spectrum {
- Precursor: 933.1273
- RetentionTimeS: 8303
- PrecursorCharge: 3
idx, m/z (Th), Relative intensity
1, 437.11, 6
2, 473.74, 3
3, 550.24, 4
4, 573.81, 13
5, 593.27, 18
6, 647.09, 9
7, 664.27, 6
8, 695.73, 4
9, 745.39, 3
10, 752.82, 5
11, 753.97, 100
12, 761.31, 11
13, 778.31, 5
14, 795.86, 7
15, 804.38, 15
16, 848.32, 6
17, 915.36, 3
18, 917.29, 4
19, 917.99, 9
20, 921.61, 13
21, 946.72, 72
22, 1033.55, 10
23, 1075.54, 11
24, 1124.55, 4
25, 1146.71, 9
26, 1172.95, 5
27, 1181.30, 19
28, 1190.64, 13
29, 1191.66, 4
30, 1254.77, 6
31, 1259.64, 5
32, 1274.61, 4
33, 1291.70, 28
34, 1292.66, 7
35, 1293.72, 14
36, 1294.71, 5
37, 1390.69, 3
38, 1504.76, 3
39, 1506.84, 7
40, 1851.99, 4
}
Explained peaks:
y3 437.11
y8^2+ 473.74
y4 550.24
b9^2+ 573.81
b3 593.27
y5 664.27
y13^2+ 752.82
b12^2+ 753.97
b5 or y6-NH3 761.31
y6 778.31
b13^2+ 804.38
b6 848.32
y8 or y16^2+ 946.72
b8 1033.55
y9 1075.54
b19^2+ 1124.55
b9 1146.71
b20^2+ 1181.30
y10 1190.64
y10 iso1 1191.66
b21^2+ 1254.77
y11-NH3 1274.61
y11 1291.70
y11 iso1 1292.66
b10 1293.72
b10 iso1 1294.71
y12 1390.69
y13 1504.76
b12 1506.84
b15 1851.99
Proposed peptide: [+229.1629]-FSEPASGQLFNVTDEPANNLFDR, near certain
PTMs: a TMT 6/10/11-plex tag on the N-terminus; Theoretical neutral mass: 2796.3558 Da; Precursor error: +1.5 ppm; Share of listed intensity explained: 87%; Bond coverage: 15 of 22; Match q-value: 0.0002; From protein: 3-beta hydroxysteroid dehydrogenase (PAPYR_2135, A0ABQ8UQW1); Position in protein: 243-265; Protein's organism: Paratrimastix pyriformis; Neutral mass: 2796.360 Da; Order not shown by the fragments: F1-E3, P4-S6, G7-Q8, P16-A17, D22-R23

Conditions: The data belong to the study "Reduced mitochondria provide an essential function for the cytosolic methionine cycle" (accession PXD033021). Species of origin: Paratrimastix pyriformis. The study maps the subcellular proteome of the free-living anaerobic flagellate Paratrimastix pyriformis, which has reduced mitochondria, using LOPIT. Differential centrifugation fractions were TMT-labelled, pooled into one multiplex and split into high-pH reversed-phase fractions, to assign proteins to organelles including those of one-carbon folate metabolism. Digestion of the proteins employed trypsin. Spectra were recorded on Orbitrap Fusion using CID fragmentation. The fragment scans are low resolution (about ±0.5 m/z).